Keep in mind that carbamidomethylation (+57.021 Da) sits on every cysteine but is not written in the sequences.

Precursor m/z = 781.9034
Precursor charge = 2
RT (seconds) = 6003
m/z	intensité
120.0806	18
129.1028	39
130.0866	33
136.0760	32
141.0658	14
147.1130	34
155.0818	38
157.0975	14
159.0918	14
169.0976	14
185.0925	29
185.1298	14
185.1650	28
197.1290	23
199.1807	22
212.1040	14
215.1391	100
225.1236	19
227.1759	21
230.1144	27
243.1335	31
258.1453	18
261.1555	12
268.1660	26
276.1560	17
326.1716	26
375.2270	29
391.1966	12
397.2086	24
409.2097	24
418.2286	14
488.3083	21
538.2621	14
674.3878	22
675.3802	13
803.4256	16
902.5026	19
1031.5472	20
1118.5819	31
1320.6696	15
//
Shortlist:
1. ELTTSEVEWIVEK (confidence 99%)
Elemental formula: C70H111N15O25
Calculated monoisotopic mass: 1561.7876 Da
Error: +3.0 ppm
Cleavages seen: 10 of 12
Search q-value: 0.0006
Neutral mass: 1561.792 Da
Order taken from the database: E1-L2
Identified fragments:
y(1)	147.1130
y(2)	276.1560
y(3)	375.2270
y(4)	488.3083
y(5)	674.3878
y(6)	803.4256
y(7)	902.5026
y(8)	1031.5472
y(9)	1118.5819
y(11)	1320.6696
b(2)	243.1335
y(1)-H2O	129.1028
y(1)-NH3	130.0866
y(2)-H2O	258.1453
b(2)-H2O	225.1236
b(3)-H2O	326.1716
a(2)	215.1391
Imm-W	159.0918

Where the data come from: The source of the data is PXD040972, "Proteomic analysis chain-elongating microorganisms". Sample conditions: organism: Clostridium kluyveri-dominated enrichment culture; material: cell pellet; medium: mineral medium. Peptides were generated by digestion with trypsin. The peptide ions were fragmented by HCD; the mass spectrometer was Q Exactive.